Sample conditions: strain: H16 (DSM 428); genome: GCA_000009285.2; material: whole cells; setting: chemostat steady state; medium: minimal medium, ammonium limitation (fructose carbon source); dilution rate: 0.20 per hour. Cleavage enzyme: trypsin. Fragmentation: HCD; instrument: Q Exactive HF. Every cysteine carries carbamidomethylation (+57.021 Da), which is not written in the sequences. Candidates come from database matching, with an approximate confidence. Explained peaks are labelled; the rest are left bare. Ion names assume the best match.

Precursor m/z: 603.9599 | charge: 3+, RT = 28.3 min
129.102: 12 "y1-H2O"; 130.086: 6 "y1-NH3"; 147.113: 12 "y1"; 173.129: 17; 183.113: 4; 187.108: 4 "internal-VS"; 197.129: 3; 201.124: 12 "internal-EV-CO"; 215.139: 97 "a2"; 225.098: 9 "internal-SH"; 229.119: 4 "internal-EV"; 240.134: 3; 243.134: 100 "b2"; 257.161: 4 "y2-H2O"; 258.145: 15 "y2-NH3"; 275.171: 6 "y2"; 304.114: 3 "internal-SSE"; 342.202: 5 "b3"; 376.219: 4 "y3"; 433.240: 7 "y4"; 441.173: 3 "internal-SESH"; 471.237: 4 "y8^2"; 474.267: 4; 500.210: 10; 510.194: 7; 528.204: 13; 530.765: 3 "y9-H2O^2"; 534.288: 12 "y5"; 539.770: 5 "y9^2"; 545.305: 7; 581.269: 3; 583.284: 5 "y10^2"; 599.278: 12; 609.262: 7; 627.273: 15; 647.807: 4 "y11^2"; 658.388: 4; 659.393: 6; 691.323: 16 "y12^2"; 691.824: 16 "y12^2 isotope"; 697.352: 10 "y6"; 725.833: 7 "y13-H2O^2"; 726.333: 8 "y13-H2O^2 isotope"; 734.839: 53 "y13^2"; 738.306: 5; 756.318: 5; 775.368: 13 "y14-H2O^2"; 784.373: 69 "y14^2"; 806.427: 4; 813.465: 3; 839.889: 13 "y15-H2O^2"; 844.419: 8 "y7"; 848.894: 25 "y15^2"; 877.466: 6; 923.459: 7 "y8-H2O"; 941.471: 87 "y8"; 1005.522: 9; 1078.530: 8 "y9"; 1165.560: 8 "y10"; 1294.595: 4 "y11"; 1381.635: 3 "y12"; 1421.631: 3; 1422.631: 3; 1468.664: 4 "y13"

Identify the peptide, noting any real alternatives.
IEVSSESHPFYTGTQK
Confidence in the match: secure

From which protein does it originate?
Large ribosomal subunit protein bL31B (rpmE2, Q0K929), residues 47 to 62.

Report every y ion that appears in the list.
y1, y2, y3, y4, y5, y6, y7, y8, y9, y10, y11, y12, y13, y14 and y15.

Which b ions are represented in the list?
b2 and b3.

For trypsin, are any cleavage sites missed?
Count: 0.